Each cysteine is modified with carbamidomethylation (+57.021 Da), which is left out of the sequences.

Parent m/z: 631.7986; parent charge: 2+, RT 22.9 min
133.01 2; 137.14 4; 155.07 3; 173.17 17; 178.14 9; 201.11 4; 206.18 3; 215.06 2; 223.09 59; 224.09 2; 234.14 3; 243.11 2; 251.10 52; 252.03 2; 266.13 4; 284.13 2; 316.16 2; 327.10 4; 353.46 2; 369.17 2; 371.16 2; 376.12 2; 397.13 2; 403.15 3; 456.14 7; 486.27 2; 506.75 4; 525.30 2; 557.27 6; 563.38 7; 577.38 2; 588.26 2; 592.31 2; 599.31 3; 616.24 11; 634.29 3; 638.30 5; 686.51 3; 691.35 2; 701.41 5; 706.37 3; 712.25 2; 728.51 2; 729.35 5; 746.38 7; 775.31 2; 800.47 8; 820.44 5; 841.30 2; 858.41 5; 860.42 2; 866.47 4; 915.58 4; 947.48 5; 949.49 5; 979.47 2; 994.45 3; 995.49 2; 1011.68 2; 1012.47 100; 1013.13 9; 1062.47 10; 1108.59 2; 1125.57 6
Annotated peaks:
155.07,y1
284.13,y2
557.27,y4
800.47,y6
1012.47,y8
1125.57,y9
563.38,y9^2
251.10,b2
577.38,b5
706.37,b6
866.47,b7
979.47,b8
137.14,y1-H2O
266.13,y2-H2O
994.45,y8-H2O
223.09,a2
Candidates:
  HLPDNECIEK(+8.01), probability 0.99
Modified residues: a heavy SILAC label on K10
Chemical formula: C46[13C]6H83N13[15N]2O19S
Precursor mass error: -2.0 ppm
Matched intensity: 59%
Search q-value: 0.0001
Taxon: Homo sapiens
Observed mass: 1261.583 Da
Order not shown by the fragments: P3-D4

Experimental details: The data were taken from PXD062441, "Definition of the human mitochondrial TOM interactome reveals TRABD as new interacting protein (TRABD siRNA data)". The sample material stems from Homo sapiens. Conditions of this sample: strain: HEK293 Flp-In T-REx; material: whole cell lysate; medium: SILAC DMEM high glucose with 10% dialyzed FBS; time: 72 h after siRNA transfection; silac mix: TRABD siRNA versus non-targeting siRNA. The protease here was trypsin. Spectra were recorded on Orbitrap Ascend using HCD fragmentation. Fragments were measured at unit resolution, so match them within 0.5 m/z.